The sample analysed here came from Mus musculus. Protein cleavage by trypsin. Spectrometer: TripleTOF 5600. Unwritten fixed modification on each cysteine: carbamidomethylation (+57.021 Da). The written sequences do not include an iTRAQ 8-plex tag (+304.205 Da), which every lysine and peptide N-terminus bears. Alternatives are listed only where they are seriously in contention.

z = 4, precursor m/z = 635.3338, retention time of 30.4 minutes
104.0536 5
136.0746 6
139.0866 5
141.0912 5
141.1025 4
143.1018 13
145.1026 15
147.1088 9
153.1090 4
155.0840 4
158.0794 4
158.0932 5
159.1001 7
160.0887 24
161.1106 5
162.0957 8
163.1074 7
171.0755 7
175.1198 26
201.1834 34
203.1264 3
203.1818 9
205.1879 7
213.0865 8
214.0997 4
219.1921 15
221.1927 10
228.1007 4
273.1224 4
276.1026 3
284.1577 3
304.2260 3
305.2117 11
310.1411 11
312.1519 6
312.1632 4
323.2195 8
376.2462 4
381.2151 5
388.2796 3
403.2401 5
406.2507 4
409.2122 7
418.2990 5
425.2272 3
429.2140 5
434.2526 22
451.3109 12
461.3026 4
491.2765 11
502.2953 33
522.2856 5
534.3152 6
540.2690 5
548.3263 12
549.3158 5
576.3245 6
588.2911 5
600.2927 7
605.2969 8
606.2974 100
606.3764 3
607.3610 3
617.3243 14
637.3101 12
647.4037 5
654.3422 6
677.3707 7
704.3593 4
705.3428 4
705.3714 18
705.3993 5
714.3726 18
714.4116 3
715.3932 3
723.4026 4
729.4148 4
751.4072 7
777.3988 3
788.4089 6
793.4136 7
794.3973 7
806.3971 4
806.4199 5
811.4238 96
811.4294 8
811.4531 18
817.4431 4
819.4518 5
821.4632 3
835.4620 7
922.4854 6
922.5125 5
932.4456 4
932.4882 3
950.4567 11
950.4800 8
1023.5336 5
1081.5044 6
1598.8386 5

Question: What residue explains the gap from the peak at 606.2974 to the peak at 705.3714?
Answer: A gap of 99.0740 fits valine (V), residue mass 99.0684.

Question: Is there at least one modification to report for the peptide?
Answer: Nope.

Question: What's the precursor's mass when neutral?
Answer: Taking the proton mass 1.00728 off the m/z and then multiplying by 4 gives 2537.306 Da.

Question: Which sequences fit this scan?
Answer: EGDVTSGMVKDPPDVLDR
ID confidence: 0.99

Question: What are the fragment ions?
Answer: 104.05 imm(M), 158.09 y1-NH3, 175.12 y1, 273.12 y2-NH3, 276.10 internal SGM, 305.21 tag ion, 310.14 internal DPP, 434.25 b1, 491.28 b2, 502.30 y4, 540.27 internal PDVLD, 588.29 b3-H2O, 600.29 y5-NH3, 606.30 b3, 617.32 y5, 647.40 internal VKD, 705.37 b4, 714.37 y6, 729.41 y10^2, 788.41 b5-H2O, 793.41 y7-H2O, 794.40 y7-NH3, 806.42 b5, 811.43 y7, 932.45 b7-H2O, 950.48 b7, 1081.50 b8

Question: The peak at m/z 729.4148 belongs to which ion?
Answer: The peak at m/z 729.4148 is the ion y10^2, which here means the last 10 residues (VKDPPDVLDR), charge 2+.

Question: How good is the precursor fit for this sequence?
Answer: The error is -7.7 ppm, given a calculated m/z of 635.3387.

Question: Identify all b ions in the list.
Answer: b1, b2, b3, b4, b5, b7 and b8.

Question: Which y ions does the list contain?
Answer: y1, y4, y5, y6, y7 and y10.